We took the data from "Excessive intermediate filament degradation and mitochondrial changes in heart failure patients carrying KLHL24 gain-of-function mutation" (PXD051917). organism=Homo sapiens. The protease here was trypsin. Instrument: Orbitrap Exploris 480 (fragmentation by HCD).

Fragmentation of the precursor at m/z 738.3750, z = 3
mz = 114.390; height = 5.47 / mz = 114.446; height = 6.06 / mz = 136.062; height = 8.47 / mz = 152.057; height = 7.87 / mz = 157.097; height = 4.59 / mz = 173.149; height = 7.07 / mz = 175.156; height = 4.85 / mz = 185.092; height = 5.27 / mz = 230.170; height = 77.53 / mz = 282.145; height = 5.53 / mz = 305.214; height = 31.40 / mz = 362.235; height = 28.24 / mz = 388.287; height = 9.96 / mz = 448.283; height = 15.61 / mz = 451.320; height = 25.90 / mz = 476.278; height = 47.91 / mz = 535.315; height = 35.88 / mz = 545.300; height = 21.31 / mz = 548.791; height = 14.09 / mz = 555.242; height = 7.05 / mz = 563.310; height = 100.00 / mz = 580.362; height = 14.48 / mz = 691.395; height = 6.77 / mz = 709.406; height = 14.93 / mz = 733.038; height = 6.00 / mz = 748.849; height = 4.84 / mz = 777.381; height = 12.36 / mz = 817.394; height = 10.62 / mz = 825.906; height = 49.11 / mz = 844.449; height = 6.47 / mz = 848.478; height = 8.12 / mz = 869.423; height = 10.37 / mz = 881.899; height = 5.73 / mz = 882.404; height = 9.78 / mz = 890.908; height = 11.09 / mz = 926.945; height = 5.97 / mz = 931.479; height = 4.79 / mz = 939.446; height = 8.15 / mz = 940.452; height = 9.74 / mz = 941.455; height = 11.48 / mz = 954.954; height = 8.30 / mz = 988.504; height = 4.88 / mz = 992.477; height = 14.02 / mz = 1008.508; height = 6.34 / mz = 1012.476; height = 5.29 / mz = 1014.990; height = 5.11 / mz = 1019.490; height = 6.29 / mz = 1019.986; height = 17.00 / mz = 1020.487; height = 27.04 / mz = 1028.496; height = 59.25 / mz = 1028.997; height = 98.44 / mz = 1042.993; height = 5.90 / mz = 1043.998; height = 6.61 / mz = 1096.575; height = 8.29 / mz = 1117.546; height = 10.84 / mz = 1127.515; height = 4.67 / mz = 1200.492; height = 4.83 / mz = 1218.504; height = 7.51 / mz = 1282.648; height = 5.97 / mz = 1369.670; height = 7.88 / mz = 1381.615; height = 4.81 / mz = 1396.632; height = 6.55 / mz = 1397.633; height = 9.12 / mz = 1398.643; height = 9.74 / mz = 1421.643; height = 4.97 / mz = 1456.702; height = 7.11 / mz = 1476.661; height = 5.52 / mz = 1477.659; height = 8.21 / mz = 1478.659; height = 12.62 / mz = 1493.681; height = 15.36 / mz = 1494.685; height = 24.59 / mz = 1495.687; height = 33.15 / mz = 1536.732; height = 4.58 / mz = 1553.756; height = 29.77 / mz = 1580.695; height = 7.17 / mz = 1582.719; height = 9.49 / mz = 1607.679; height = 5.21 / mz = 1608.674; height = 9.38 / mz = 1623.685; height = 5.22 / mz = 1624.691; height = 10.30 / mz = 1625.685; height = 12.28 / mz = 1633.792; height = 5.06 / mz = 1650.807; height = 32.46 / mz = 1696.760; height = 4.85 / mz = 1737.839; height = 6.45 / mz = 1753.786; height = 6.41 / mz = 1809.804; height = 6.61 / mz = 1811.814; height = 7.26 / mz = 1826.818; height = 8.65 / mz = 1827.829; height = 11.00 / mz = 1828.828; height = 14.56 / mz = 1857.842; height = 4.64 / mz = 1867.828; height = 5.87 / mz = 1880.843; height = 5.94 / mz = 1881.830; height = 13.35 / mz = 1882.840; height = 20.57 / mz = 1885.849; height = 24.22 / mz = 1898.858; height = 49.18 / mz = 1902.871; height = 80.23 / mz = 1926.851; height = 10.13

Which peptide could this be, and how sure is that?
[TMTpro]-GNSPPSSGEAC[Carbamidomethyl]REEK[TMTpro], probability 99%

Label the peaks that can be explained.
451.32 y1 +K[TMTpro] | 580.36 y2 +E | 709.41 y3 +E | 1096.58 y6 +AC[Carbamidomethyl]R | 548.79 y6^2 | 1282.65 y8 +GE | 1369.67 y9 +S | 1456.70 y10 +S | 1553.76 y11 +P | 777.38 y11^2 | 1650.81 y12 +P | 825.91 y12^2 | 1737.84 y13 +S | 869.42 y13^2 | 362.24 b1 +[TMTpro]-G | 476.28 b2 +N | 563.31 b3 +S | 844.45 b6 +PPS | 931.48 b7 +S | 988.50 b8 +G | 1117.55 b9 +E | 881.90 b14^2 | 691.40 y3-H2O | 848.48 y4-NH3 | 1008.51 y5-NH3 | 1536.73 y11-NH3 | 1633.79 y12-NH3 | 545.30 b3-H2O | 448.28 a2 | 535.32 a3 | 282.15 int. SPP | 555.24 int. PPSSGE | 305.21 whole tag | 882.40 b14^2 iso1

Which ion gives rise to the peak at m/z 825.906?
m/z 825.906 is y12^2: the last 12 residues (PPSSGEACREEK), charge 2+.

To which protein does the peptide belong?
N-alpha-acetyltransferase 10 (NAA10, P41227), residues 184 to 198.